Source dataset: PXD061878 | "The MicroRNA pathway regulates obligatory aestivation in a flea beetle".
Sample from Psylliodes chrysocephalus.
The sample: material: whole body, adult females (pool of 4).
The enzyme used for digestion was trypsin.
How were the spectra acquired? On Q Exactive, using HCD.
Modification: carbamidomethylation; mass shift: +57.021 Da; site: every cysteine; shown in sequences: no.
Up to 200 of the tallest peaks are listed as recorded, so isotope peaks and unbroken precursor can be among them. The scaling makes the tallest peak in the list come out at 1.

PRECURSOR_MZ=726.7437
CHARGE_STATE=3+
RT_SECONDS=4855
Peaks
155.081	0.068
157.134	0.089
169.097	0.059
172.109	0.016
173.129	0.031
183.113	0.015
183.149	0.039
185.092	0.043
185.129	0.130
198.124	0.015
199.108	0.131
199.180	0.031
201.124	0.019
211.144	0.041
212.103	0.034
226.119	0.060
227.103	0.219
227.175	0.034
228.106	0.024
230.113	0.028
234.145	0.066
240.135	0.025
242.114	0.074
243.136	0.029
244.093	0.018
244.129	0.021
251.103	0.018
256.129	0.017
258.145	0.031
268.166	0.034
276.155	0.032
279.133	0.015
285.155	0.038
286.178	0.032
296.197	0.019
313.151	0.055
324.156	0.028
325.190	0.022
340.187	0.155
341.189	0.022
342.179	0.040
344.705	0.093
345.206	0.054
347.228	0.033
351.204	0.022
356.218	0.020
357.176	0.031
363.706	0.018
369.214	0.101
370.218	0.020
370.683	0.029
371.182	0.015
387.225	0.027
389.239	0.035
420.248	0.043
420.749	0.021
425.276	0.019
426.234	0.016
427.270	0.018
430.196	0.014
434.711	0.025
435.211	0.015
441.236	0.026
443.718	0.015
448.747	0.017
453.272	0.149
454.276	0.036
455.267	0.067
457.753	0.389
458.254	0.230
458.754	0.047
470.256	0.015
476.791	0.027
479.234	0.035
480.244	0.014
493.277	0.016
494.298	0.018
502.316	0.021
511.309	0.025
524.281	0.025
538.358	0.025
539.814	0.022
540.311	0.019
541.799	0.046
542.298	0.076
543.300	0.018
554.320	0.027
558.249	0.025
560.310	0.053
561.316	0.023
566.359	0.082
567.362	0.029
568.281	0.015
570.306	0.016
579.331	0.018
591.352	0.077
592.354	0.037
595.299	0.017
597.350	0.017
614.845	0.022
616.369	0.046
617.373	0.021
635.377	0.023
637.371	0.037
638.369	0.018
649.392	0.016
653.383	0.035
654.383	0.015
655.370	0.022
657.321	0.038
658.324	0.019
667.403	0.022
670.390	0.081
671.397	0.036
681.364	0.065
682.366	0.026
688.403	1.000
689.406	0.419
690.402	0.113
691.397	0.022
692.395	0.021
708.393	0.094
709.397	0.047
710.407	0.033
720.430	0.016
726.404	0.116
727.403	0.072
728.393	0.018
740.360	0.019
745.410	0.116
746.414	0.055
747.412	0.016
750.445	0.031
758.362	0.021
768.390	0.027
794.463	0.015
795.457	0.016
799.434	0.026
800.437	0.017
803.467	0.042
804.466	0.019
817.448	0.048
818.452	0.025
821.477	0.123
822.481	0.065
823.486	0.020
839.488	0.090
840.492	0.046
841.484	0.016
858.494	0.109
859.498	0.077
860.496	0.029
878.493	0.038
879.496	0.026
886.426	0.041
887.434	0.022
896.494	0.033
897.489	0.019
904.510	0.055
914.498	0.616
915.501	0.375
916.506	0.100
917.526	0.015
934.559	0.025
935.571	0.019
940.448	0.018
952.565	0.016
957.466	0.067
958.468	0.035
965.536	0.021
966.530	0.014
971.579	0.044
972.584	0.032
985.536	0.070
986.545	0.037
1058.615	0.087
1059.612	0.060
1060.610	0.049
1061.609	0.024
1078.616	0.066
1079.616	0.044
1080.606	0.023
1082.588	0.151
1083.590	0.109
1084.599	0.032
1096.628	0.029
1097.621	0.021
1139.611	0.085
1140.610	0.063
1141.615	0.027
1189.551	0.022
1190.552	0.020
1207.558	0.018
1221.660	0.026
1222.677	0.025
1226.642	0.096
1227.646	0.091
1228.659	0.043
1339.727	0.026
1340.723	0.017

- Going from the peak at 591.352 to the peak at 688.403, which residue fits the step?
  The spacing of 97.051 matches proline (P), whose residue mass is 97.053.

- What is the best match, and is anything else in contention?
  IATTPLELLSGPAPEPPFLSK, high

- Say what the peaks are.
  GP internal at 155.081; a2 at 157.134; PA internal at 169.097; LS-CO internal at 173.129; LS-H2O internal at 183.113; PL-CO internal at 183.149; b2 at 185.129; TP internal at 199.108; LL-CO internal at 199.180; LS internal at 201.124; PL internal at 211.144; GPA internal at 226.119; PE internal at 227.103; LL internal at 227.175; PE internal isotope at 228.106; y2 at 234.145; LSG-H2O internal at 240.135; SGP internal at 242.114; LE internal at 243.136; LSG internal at 258.145; b3-H2O at 268.166; b3 at 286.178; SGPA internal at 313.151; PEP internal at 324.156; PLE internal at 340.187; PLE internal isotope at 341.189; PPF internal at 342.179; y6++ at 344.705; y6++ isotope at 345.206; y3 at 347.228; LEL internal at 356.218; b4-H2O at 369.214; b4-H2O isotope at 370.218; b4 at 387.225; TPLE internal at 441.236; y8-H2O++ at 448.747; PLEL internal at 453.272; PLEL internal isotope at 454.276; PPFL internal at 455.267; y8++ at 457.753; y8++ isotope at 458.254; y8++ 2nd isotope at 458.754; y9++ at 493.277; y4 at 494.298; y10++ at 541.799; PPFLS internal at 542.298; PPFLS internal isotope at 543.300; PLELL internal at 566.359; PLELL internal isotope at 567.362; PEPPF internal at 568.281; y11++ at 570.306; y5 at 591.352; y5 isotope at 592.354; y6-H2O at 670.390; y6-H2O isotope at 671.397; PEPPFL internal at 681.364; PEPPFL internal isotope at 682.366; y6 at 688.403; y6 isotope at 689.406; b7-H2O at 708.393; b7-H2O isotope at 709.397; y7-H2O at 799.434; y7-H2O isotope at 800.437; y7 at 817.448; y7 isotope at 818.452; b8-H2O at 821.477; b8-H2O isotope at 822.481; b8-H2O 2nd isotope at 823.486; b8 at 839.488; b8 isotope at 840.492; y17++ at 896.494; y8 at 914.498; y8 isotope at 915.501; y8 2nd isotope at 916.506; b9-H2O at 934.559; b9-H2O isotope at 935.571; b9 at 952.565; y9 at 985.536; y9 isotope at 986.545; b11-H2O at 1078.616; b11-H2O isotope at 1079.616; y10 at 1082.588; y10 isotope at 1083.590; y10 2nd isotope at 1084.599; b11 at 1096.628; y11 at 1139.611; y11 isotope at 1140.610; y11 2nd isotope at 1141.615; y12 at 1226.642; y12 isotope at 1227.646; y12 2nd isotope at 1228.659; y13 at 1339.727; y13 isotope at 1340.723

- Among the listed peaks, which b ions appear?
  b2, b3, b4, b8, b9 and b11.